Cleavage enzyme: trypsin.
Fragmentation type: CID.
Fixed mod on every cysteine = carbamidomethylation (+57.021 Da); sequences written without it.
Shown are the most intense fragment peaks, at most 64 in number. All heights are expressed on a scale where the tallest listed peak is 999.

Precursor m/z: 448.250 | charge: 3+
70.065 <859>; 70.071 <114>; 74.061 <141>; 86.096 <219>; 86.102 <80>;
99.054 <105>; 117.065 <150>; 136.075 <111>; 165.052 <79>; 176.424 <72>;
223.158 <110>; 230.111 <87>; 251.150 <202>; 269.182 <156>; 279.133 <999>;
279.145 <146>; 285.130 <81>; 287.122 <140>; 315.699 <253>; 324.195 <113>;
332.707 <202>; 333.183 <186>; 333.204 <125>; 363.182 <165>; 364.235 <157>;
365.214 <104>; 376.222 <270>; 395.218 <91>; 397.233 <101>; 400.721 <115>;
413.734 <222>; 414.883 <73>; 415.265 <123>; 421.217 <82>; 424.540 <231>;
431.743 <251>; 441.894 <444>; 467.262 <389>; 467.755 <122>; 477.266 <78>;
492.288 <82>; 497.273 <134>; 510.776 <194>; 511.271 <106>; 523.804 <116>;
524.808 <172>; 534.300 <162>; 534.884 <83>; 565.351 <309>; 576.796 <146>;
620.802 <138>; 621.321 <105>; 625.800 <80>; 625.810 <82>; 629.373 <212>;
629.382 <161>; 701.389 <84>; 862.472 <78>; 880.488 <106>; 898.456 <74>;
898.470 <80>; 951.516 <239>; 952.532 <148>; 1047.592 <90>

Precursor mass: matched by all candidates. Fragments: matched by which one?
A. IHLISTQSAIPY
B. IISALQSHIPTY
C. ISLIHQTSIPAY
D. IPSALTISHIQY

A
Matched fragment ions of the b and y series: 7 for A, 0 for B, 2 for C and 0 for D.

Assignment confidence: 0.99
Labelled peaks:
279.133 → y2
251.150 → b2
364.235 → b3
333.204 → b6²⁺
397.233 → b7²⁺
880.488 → b8
951.516 → b9
324.195 → b6-H2O²⁺
862.472 → b8-H2O
431.743 → b8-H2O²⁺
467.262 → b9-H2O²⁺
467.755 → b9-NH3²⁺
1047.592 → b10-NH3
523.804 → b10-H2O²⁺
223.158 → a2
70.065 → Imm-P
74.061 → Imm-T
86.096 → Imm-L/I
136.075 → Imm-Y